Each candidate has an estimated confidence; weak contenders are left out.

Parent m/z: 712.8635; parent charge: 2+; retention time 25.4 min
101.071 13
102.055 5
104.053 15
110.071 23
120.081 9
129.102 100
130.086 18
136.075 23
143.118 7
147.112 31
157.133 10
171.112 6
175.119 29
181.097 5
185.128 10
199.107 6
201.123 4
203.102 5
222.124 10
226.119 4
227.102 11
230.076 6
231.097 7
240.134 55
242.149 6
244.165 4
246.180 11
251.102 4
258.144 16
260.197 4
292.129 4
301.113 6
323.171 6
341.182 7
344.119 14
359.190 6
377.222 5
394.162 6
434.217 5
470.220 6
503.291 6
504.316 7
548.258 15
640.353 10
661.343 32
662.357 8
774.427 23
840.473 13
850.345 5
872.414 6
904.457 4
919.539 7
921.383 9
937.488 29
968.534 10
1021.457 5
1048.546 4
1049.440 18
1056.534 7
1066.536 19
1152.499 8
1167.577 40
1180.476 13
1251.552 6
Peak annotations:
imm(Q): 101.071
a1: 102.055
imm(M): 104.053
imm(Y): 136.075
y1: 175.119
b2-H2O: 240.134
b2: 258.144
b3-H2O: 341.182
b3: 359.190
int. TEY: 394.162
y3: 434.217
b4-H2O: 470.220
y4: 548.258
y5: 661.343
y6: 774.427
y7: 937.488
y8: 1066.536
y9: 1167.577
Leading candidate: EKTEYILNQMR
Chance of being right: 0.99
Modified residues: none | Elemental formula: C61H101N17O20S | Precursor error: -0.4 ppm | Share of listed intensity explained: 42% | Bonds covered: 8 of 10 | Precursor neutral mass: 1423.712 Da

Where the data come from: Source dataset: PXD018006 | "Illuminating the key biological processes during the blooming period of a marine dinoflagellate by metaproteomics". The origin of the sample is Prorocentrum donghaiense. Recorded for this sample: material: cells (field phytoplankton); setting: coastal sea, dinoflagellate bloom area; extract: tryptic peptides, high-pH reversed-phase fraction. Proteolysis was carried out with trypsin. Note that the data were acquired on Q Exactive HF with HCD fragmentation.